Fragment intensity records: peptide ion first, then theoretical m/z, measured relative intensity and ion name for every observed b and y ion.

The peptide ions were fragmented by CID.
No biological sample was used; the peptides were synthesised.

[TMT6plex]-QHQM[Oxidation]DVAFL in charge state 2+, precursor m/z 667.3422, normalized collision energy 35
279.170 2 y2
385.694 2 b4^2
443.208 19 b5^2
492.742 41 b6^2
495.288 4 b2
528.261 100 b7^2
601.795 45 b8^2
623.346 3 b3
770.382 1 b4
885.409 2 b5
984.477 3 b6
1055.514 4 b7

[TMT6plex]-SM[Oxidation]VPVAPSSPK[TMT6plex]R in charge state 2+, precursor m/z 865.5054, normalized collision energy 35
317.202 5 b1
464.238 15 b2
535.830 14 y8^2
563.306 31 b3
584.356 10 y9^2
629.430 7 y3
633.890 3 y10^2
660.359 1 b4
707.408 2 y11^2
716.462 8 y4
759.427 11 b5
778.450 3 b11^2
803.494 9 y5
830.464 23 b6
900.546 42 y6
927.517 1 b7
971.584 22 y7
1014.549 3 b8
1070.652 2 y8
1101.581 2 b9
1167.705 100 y9
1266.773 9 y10
1413.809 1 y11
1555.892 6 b11

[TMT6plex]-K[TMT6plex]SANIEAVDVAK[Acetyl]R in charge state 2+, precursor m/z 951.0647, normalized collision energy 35
345.224 7 y2
416.262 5 y3
515.330 100 y4
551.337 7 b6^2
578.820 1 y10^2
586.856 11 b7^2
587.428 38 b1
614.338 3 y11^2
630.357 8 y5
636.390 5 b8^2
657.854 2 y12^2
674.460 9 b2
693.903 54 b9^2
729.425 8 y6
743.438 6 b10^2
745.497 13 b3
778.956 74 b11^2
800.462 34 y7
859.540 21 b4
864.009 13 b12^2
929.505 26 y8
972.624 15 b5
1042.589 8 y9
1101.667 35 b6
1156.632 7 y10
1172.704 14 b7
1227.669 9 y11
1271.772 15 b8
1314.701 28 y12
1386.799 87 b9
1485.868 6 b10
1556.905 10 b11
1727.010 13 b12

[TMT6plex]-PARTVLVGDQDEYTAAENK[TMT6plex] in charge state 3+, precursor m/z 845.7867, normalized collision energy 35
490.319 43 y2
569.843 86 b9^2
619.361 43 y3
690.398 57 y4
691.385 100 b11^2
754.477 29 b5
755.907 57 b12^2
756.854 14 y11^2
761.435 43 y5
837.438 29 b13^2
862.483 29 y6
887.962 43 b14^2
923.481 29 b15^2
958.999 57 b16^2
966.630 14 b7
1023.651 29 b8
1025.547 14 y7
1080.542 29 b18^2
1154.589 43 y8
1397.675 14 y10

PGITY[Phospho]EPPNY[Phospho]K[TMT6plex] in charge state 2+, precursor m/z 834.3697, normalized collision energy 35
376.276 5 y1
464.231 5 y5^2
612.243 4 b5
619.305 2 y2
700.791 4 y8^2
733.348 3 y3
741.286 61 b6
757.333 1 y9^2
785.843 13 y10^2
927.454 100 y5
1049.434 1 b9
1292.464 2 b10
1299.526 2 y7
1400.574 1 y8

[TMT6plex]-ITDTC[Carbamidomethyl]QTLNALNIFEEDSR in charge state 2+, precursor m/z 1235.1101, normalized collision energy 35
343.254 1 b1
377.178 4 y3
444.302 8 b2
506.221 9 y4
559.329 100 b3
561.775 1 y9^2
635.263 12 y5
660.377 13 b4
782.332 46 y6
820.407 18 b5
825.410 8 y14^2
895.416 23 y7
905.425 3 y15^2
948.466 34 b6
1009.458 57 y8
1013.463 2 y17^2
1049.513 39 b7
1122.543 39 y9
1162.598 37 b8
1193.580 50 y10
1276.641 40 b9
1307.623 53 y11
1347.678 50 b10
1420.707 34 y12
1460.762 37 b11
1521.754 34 y13
1574.805 25 b12
1649.813 11 y14
1687.889 28 b13
1809.844 14 y15
1834.957 9 b14
1910.891 74 y16
1964.000 9 b15

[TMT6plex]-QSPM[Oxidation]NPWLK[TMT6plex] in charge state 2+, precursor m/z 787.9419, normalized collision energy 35
358.229 52 b1
376.276 72 y1
386.750 4 y4^2
445.261 63 b2
489.360 33 y2
542.314 3 b3
565.815 3 y7^2
609.331 3 y8^2
675.439 10 y3
689.349 12 b4
772.492 100 y4
803.392 36 b5
886.535 20 y5
900.445 2 b6
1033.570 4 y6
1086.524 17 b7
1130.623 53 y7
1199.608 43 b8
1217.655 36 y8

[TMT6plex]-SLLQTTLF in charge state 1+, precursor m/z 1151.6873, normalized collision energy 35
430.286 12 b2
543.370 26 b3
671.429 46 b4
772.477 41 b5
873.524 76 b6
986.608 100 b7